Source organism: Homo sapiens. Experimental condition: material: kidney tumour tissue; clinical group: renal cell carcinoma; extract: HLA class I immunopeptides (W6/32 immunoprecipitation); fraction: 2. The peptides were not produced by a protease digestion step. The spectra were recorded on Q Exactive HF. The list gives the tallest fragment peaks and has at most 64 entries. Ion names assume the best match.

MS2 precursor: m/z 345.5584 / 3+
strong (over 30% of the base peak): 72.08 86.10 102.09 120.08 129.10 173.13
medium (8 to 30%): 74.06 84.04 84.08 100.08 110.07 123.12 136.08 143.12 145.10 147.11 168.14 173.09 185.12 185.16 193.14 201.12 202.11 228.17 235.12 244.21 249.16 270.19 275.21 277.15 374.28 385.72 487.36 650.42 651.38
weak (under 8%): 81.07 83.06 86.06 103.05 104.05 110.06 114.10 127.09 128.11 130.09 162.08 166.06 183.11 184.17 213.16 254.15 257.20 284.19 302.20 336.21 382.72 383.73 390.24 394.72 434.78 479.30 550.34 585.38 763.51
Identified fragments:
147.11	y1
74.06	y1(2+)
275.21	y2
374.28	y3
487.36	y4
650.42	y5
763.51	y6
173.09	b2
129.10	y1-18
130.09	y1-17
257.20	y2-18
254.15	b3-18
145.10	a2
390.24	LYI internal
72.08	imm(V)
84.08	imm(K-17)
86.10	imm(L/I)
136.08	imm(Y)
Rank 1: ATVLYIVKK [confident]
Formula: C50H87N11O12 | Intensity explained: 35% | Source protein: Vesicle transport protein SEC20 (BNIP1, Q12981) | Species: Homo sapiens | Precursor neutral mass: 1033.653 Da